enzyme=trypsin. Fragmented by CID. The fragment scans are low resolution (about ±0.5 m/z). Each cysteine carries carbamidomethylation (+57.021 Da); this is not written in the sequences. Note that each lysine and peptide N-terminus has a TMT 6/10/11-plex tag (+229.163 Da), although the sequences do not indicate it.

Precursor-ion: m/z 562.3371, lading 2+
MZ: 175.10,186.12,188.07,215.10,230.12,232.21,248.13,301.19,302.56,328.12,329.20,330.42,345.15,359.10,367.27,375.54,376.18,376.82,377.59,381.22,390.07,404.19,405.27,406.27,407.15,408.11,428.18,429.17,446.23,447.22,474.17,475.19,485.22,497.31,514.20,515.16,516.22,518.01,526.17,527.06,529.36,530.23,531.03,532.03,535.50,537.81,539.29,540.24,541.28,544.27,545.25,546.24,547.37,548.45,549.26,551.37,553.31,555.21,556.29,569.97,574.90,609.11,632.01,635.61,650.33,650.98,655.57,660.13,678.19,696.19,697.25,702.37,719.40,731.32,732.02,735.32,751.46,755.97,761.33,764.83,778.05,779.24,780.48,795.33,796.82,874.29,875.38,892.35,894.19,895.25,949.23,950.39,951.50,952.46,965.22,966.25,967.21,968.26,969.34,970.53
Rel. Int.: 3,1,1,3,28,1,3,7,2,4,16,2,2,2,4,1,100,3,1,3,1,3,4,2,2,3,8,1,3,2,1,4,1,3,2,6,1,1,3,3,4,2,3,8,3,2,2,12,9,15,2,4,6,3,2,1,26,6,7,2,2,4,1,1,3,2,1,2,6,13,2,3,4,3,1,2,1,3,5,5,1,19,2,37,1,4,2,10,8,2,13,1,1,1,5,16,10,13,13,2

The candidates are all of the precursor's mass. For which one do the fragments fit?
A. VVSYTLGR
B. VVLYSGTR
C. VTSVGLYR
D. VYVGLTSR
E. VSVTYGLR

A, namely VVSYTLGR.

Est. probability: 99%
Labelled peaks:
mz,ion
795.33,y7
553.31,precursor-H2O++
779.24,b5
329.20,b1
696.19,y6
892.35,b6
428.18,b2
515.16,b3
761.33,b5-H2O
874.29,b6-H2O
609.11,y5
328.12,y3-NH3
175.10,y1
446.23,y4
497.31,b3-H2O
697.25,y6 13C
875.38,b6-H2O 13C
429.17,b2 13C
516.22,b3 13C